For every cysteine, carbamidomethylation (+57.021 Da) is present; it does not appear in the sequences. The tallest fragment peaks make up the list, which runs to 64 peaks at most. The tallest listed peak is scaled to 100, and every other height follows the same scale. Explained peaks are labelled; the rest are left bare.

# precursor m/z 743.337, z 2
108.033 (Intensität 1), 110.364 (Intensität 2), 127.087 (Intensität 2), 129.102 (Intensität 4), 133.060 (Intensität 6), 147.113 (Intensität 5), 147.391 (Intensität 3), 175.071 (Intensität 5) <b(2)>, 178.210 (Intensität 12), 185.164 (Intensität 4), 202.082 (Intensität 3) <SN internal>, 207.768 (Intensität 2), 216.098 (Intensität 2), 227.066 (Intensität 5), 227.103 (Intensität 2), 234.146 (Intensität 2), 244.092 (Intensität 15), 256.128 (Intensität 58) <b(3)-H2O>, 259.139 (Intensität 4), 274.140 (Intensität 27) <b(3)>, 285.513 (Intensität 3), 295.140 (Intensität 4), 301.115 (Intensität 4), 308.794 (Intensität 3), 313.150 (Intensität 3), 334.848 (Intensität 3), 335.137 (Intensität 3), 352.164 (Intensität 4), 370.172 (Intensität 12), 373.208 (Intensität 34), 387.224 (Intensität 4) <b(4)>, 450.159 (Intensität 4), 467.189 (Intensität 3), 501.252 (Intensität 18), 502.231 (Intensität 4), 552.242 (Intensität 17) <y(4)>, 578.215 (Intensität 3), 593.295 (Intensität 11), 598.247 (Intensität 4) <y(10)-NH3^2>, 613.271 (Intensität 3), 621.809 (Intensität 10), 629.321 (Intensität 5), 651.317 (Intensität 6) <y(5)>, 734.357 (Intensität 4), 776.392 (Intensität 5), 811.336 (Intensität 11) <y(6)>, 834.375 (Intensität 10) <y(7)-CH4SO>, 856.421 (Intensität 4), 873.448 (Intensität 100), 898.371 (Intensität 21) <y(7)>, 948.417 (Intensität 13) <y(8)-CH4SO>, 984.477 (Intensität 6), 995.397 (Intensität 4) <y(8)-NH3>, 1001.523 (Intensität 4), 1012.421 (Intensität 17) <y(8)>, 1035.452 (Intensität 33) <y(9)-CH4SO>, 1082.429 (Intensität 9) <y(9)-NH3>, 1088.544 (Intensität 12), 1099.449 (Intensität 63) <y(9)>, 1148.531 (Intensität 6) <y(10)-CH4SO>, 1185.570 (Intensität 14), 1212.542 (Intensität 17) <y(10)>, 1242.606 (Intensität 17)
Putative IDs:
* SSVISNSCVTM(+15.99)ER (near certain)
Mods: oxidation on M11
Chemical formula: C57H100N18O24S2
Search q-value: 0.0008

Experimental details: Experimental condition: run type: standard; material: synthetic tryptic peptide pool. Note that the data were acquired on Orbitrap Fusion ETD with HCD fragmentation. No biological sample was used; the peptides were synthesised.